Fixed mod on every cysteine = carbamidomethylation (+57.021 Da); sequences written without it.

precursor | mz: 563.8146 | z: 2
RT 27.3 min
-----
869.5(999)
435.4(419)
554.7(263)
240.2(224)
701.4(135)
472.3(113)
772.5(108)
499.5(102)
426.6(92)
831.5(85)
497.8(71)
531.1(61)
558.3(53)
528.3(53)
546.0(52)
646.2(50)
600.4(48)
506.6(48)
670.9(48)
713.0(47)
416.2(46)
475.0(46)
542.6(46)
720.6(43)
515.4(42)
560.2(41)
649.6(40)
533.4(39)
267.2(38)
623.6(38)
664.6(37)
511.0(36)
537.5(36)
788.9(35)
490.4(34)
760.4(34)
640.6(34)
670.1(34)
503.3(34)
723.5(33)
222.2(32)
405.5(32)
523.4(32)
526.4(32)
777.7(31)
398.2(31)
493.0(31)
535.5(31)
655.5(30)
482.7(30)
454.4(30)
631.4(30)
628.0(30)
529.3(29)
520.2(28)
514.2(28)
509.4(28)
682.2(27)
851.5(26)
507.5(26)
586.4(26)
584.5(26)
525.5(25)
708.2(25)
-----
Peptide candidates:
1) EKPATQPVTR: 99%
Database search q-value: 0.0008
Observed mass: 1125.615 Da
Order taken from the database: P7-R10
Annotation:
869.5 y8
435.4 y8++
554.7 precursor-H2O++
240.2 b2-H2O
701.4 y6
472.3 y4
772.5 y7
499.5 y9++
426.6 b8++ or y8-H2O++
600.4 y5

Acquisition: The sample derives from Pogona vitticeps. For digestion, trypsin was used. Which instrument? Orbitrap Fusion Lumos. Fragment masses are of low resolution, good to about 0.5 m/z.